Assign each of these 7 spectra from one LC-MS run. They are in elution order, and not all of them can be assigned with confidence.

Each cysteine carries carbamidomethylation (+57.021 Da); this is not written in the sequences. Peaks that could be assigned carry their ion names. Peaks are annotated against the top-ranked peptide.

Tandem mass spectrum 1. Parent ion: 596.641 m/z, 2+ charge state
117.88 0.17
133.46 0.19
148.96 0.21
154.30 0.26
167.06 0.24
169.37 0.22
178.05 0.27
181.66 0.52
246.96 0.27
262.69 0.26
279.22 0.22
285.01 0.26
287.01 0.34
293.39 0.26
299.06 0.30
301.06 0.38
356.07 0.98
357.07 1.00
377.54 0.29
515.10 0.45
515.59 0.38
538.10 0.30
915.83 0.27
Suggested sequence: no reliable match
Neutral mass: 1191.267 Da

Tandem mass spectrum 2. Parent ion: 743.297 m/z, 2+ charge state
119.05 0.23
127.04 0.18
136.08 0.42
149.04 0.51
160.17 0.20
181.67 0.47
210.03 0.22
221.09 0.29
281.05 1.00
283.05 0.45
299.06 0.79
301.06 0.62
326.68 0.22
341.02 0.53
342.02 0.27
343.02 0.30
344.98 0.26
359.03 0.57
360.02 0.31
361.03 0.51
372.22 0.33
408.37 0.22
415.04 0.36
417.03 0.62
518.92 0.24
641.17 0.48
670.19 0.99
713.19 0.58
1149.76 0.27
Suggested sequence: unidentified
Neutral mass: 1484.579 Da

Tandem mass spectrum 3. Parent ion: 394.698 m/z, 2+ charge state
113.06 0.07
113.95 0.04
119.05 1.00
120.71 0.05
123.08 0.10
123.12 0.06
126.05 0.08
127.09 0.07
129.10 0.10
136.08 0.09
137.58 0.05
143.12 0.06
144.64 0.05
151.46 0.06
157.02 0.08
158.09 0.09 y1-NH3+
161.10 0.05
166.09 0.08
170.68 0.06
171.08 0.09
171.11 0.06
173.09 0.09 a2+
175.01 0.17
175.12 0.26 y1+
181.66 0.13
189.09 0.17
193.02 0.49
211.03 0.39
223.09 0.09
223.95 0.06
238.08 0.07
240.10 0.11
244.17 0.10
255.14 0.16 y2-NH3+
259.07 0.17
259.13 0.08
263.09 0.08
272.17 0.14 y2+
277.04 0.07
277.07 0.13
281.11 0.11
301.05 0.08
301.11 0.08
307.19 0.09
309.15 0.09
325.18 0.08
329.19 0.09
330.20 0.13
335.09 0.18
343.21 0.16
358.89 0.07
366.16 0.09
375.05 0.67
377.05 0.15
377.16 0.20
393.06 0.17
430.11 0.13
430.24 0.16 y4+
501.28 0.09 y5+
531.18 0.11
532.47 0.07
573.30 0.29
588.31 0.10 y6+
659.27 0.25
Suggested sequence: EASAGTPR (confidence 85%)
Modifications: none
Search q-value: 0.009
Taxon: Mycobacterium tuberculosis
Neutral mass: 787.381 Da

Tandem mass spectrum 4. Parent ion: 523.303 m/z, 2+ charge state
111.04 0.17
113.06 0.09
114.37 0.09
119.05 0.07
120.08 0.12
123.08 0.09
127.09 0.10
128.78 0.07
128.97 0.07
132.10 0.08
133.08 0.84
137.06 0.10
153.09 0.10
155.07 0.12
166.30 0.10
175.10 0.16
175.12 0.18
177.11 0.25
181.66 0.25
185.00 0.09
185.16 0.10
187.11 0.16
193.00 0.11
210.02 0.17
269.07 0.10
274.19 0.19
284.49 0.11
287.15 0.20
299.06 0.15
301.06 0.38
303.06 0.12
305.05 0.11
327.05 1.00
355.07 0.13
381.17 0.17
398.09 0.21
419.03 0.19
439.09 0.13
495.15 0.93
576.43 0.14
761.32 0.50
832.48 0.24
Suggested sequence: unassigned
Neutral mass: 1044.591 Da

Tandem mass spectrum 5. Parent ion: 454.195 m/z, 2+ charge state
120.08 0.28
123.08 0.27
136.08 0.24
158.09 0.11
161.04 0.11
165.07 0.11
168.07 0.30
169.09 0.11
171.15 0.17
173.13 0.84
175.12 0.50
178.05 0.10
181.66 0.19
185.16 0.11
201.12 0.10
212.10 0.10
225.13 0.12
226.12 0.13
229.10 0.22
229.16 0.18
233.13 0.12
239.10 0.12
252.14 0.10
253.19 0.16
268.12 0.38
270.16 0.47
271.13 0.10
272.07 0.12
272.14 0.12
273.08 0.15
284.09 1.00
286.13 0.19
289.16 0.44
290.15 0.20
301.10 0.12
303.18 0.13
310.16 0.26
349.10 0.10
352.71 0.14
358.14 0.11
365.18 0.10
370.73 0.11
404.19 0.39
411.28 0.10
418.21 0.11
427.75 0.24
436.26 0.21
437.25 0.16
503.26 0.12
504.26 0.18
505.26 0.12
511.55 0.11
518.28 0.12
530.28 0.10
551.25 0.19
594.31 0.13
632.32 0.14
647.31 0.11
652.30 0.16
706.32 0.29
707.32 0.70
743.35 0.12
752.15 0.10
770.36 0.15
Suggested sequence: unassigned
Neutral mass: 906.375 Da

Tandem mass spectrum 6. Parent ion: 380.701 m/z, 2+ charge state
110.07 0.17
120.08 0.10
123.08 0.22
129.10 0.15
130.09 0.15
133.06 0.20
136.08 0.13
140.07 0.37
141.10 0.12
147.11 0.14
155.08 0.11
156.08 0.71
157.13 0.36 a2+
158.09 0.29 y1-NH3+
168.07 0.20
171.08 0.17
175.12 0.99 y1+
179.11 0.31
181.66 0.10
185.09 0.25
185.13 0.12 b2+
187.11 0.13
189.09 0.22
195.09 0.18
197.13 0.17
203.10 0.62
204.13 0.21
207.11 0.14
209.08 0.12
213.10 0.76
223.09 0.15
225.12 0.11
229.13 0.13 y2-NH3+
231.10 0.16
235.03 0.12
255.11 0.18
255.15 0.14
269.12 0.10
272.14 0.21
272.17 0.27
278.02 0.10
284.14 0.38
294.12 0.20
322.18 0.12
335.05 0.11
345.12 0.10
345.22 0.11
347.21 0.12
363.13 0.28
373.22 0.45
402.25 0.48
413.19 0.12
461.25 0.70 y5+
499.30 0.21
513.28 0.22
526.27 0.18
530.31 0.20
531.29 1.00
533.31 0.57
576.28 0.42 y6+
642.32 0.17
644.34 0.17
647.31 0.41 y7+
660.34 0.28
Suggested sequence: LADGSAAR (confidence 75%)
Neutral mass: 759.387 Da

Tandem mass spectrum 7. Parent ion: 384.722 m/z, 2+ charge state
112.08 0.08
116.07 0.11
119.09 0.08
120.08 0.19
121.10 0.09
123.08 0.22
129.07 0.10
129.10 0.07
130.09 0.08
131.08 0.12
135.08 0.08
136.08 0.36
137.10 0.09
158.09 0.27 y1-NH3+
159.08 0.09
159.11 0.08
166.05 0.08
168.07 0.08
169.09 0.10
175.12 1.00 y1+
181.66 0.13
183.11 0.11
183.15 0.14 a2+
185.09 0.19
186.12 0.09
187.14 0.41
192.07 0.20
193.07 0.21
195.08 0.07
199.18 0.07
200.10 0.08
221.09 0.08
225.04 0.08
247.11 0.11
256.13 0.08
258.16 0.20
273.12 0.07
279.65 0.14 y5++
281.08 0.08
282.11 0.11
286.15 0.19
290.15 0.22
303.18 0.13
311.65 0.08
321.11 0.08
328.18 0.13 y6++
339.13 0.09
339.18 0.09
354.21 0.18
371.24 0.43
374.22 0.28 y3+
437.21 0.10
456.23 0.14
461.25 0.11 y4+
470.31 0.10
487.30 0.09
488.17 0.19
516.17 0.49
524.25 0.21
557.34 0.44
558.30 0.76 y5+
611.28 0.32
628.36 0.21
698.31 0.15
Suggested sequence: LPPSQAR (confidence 80%); alternatively LPPSAQR (confidence 5%)
Neutral mass: 767.429 Da

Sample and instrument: Derived from Mycobacterium tuberculosis H37Rv. The digesting enzyme was trypsin. Measured on Orbitrap Eclipse.